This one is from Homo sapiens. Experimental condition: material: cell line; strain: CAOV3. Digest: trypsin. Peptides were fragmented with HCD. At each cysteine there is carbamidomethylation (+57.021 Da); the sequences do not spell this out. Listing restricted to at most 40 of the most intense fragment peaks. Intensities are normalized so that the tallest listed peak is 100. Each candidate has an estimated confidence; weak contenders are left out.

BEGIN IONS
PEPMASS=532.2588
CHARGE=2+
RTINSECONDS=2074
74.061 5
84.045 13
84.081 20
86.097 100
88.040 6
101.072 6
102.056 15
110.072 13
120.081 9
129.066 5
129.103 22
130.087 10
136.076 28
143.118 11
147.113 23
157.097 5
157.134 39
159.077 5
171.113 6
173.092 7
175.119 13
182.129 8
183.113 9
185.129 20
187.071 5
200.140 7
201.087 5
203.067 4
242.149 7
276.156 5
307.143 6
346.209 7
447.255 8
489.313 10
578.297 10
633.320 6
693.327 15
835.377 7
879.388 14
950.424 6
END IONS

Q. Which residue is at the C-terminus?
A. Lysine, K.

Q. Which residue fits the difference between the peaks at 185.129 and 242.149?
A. The distance between the peaks is 57.020, which fits the residue mass of glycine (G), 57.021.

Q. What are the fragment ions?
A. 74.061 -> immonium T; 84.045 -> immonium E-H2O; 84.081 -> immonium K-NH3; 86.097 -> immonium L/I; 101.072 -> int AG-CO; 102.056 -> immonium E; 129.066 -> int AG; 129.103 -> y1-H2O; 130.087 -> y1-NH3; 147.113 -> y1; 157.134 -> a2; 159.077 -> int TG; 185.129 -> b2; 187.071 -> int GE; 200.140 -> y2-H2O; 242.149 -> b3; 346.209 -> y4; 447.255 -> y5; 578.297 -> y6; 693.327 -> y7; 879.388 -> y9; 950.424 -> y10

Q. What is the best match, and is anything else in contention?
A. LAGEN[Deamidated]MTGAAK (confidence 99%)

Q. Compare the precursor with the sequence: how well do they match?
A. theoretical_mz=532.2581; error=+1.4 ppm.

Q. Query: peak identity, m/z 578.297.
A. m/z 578.297 corresponds to y6, i.e. the last 6 residues (MTGAAK), charge 1+.

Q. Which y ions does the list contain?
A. y1, y4, y5, y6, y7, y9 and y10.

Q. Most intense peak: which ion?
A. The peak at m/z 86.097 comes from immonium L/I, that is, the immonium ion of leucine or isoleucine.